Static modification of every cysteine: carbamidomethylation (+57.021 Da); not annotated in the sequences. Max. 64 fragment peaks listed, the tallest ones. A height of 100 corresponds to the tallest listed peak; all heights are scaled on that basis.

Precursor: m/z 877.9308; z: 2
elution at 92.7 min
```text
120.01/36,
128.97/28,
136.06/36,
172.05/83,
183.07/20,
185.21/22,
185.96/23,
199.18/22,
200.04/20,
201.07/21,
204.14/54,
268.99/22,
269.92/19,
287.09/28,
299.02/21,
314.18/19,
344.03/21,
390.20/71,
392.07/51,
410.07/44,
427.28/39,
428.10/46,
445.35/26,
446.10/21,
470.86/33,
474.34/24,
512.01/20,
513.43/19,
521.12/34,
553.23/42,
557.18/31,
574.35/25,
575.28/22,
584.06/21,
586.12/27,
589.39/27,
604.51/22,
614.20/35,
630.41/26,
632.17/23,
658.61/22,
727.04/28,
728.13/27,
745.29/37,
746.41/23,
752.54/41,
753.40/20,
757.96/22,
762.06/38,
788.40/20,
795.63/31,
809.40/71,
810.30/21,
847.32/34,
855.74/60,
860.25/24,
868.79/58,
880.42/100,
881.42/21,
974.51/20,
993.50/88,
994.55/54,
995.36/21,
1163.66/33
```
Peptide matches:
* NGDGTFGILAGAQYWGK (prob. 0.99)
PTMs: none; Formula: C80H115N21O24; Theoretical neutral mass: 1753.8424 Da; Mass error: +2.7 ppm; Share of listed intensity explained: 48%; Bonds covered: 11 of 16; From protein: TonB-dependent receptor (N4G62_03945, A0ABU5LML7); Location: 217-233; Observed mass: 1753.847 Da
Assigned peaks: 204.14 = y2+; 390.20 = y3+; 553.23 = y4+; 752.54 = y6+; 809.40 = y7+; 880.42 = y8+; 993.50 = y9+; 1163.66 = y11+; 172.05 = b2+; 287.09 = b3+; 344.03 = b4+; 268.99 = b3-H2O+; 428.10 = b5-NH3+; 632.17 = b7-NH3+; 745.29 = b8-NH3+; 868.79 = prec-H2O++; 120.01 = imm F; 136.06 = imm Y; 746.41 = b8-NH3+ isotope; 753.40 = y6+ isotope; 810.30 = y7+ isotope; 881.42 = y8+ isotope; 994.55 = y9+ isotope

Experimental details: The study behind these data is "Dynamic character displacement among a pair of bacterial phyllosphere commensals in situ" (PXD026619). Organisms in this study: Rhizobium sp. Leaf68 and Sphingomonas sp. Leaf257. Proteins were cut into peptides with trypsin. Data were collected with HCD fragmentation on Orbitrap Fusion. Fragment m/z values are accurate only to about 0.5.